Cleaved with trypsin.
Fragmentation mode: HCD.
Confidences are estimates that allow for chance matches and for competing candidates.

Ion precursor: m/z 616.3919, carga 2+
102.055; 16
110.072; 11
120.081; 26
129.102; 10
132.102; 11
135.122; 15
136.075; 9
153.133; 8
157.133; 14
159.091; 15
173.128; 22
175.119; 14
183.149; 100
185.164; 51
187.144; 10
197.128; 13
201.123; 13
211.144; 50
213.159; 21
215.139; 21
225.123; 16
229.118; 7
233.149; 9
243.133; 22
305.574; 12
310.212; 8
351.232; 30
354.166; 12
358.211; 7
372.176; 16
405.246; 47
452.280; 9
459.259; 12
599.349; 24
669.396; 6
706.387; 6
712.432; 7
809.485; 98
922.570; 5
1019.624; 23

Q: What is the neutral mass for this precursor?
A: Take the m/z, subtract 1.00728, multiply what remains by 2, and you get 1230.769 Da.

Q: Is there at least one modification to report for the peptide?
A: Yep: a heavy SILAC label on K11.

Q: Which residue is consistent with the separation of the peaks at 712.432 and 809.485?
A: The observed gap, 97.053, agrees with the residue mass of proline (P), 97.053.

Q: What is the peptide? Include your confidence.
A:
  VLPLPIFTPTK(+6) (0.99)

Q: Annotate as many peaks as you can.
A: 183.149 [int LP-28], 809.485 [y7], 185.164 [a2], 211.144 [int LP], 405.246 [y7^2+], 351.232 [y3], 120.081 [F immonium], 599.349 [y5], 1019.624 [y9], 213.159 [b2], 135.122 [y1-18], 459.259 [int PIFT], 452.280 [y4], 310.212 [b3], 153.133 [y1], 358.211 [int PIF], 712.432 [y6], 669.396 [int PLPIFT], 922.570 [y8]

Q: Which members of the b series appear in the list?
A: b2 and b3.